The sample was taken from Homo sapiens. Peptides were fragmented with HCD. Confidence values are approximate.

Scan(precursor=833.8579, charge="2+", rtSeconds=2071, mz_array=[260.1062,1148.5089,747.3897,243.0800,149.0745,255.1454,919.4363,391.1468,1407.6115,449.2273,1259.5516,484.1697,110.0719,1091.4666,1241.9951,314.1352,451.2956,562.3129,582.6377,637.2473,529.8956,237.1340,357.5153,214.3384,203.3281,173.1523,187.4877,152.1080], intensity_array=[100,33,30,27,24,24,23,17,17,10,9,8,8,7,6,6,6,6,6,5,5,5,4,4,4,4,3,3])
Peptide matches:
  MQMQGGDGDGGALGHHV	0.99
Molecular formula: C66H103N23O24S2
Precursor mass error: +1.5 ppm
Backbone bonds with an ion: 8 of 16
From protein: Septin-2 (SEPTIN2, Q15019)
Organism: Homo sapiens
Peak identities: 260.1062 b2 | 1148.5089 y13 | 747.3897 y8 | 243.0800 b2-NH3 | 255.1454 y2 | 919.4363 y10 | 391.1468 b3 | 1407.6115 y15 | 449.2273 y4 | 1259.5516 y14-NH3 | 110.0719 imm(H) | 562.3129 y5 | 237.1340 y2-H2O